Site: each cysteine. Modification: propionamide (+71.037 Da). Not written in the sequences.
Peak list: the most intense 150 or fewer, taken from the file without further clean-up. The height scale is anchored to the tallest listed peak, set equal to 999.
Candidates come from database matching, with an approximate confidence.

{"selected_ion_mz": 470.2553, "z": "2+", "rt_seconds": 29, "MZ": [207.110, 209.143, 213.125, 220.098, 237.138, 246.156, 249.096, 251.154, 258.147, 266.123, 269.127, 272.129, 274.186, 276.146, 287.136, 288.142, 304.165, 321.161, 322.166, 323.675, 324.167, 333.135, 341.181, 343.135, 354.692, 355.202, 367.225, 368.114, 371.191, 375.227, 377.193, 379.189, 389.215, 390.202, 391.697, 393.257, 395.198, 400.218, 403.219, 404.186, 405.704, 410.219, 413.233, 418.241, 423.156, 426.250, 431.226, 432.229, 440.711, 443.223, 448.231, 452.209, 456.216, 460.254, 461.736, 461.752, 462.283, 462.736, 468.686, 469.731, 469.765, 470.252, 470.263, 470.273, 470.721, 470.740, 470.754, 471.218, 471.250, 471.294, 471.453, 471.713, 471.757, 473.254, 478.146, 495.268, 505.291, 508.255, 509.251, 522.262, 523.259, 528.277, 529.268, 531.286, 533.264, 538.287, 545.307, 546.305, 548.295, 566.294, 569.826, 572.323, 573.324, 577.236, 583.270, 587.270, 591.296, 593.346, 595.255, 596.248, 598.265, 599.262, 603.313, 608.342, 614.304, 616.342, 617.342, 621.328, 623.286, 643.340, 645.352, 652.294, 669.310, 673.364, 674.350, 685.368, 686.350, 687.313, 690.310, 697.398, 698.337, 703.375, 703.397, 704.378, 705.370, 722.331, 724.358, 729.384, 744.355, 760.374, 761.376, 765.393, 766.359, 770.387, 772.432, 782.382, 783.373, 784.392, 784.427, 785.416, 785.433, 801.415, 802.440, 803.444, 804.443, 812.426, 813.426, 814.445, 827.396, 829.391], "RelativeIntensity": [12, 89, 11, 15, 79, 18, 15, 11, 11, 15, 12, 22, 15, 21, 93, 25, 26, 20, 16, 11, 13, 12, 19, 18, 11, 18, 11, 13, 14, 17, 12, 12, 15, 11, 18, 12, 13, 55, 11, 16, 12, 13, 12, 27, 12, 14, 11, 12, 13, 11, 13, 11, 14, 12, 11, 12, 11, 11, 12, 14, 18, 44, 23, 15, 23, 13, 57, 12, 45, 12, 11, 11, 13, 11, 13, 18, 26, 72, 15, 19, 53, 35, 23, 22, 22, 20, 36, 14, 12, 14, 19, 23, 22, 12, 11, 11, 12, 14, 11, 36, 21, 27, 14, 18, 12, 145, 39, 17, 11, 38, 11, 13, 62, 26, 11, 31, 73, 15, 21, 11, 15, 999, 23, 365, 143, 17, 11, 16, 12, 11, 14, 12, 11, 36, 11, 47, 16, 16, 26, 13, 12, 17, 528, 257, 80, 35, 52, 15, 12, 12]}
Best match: HVSAQLER
Match confidence: 99%
Mods: none; Elemental formula: C39H66N14O13; Explained intensity: 59%; Species: Homo sapiens; Residues whose order the peaks leave open: none
Annotated peaks:
304.17 → y2
545.31 → y4
616.34 → y5
703.38 → y6
802.44 → y7
237.14 → b2
324.17 → b3
395.20 → b4
523.26 → b5
765.39 → b7
287.14 → y2-NH3
400.22 → y3-NH3
528.28 → y4-NH3
685.37 → y6-H2O
686.35 → y6-NH3
784.43 → y7-H2O
785.42 → y7-NH3
377.19 → b4-H2O
209.14 → a2
495.27 → a5
461.74 → precursor-NH3^2+
470.25 → precursor^2+
258.15 → int(VSA)
371.19 → int(QLE)
546.31 → y4 isotope
617.34 → y5 isotope
704.38 → y6 isotope
785.43 → y7-H2O isotope
803.44 → y7 isotope
804.44 → y7 2nd isotope

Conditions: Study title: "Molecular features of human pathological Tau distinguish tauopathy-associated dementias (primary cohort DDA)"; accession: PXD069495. Material from Homo sapiens was analysed. Conditions of this sample: material: cerebral cortex; clinical group: chronic traumatic encephalopathy; extract: sarkosyl-insoluble fraction. Peptides were generated by digestion with trypsin. The instrument was timsTOF Pro.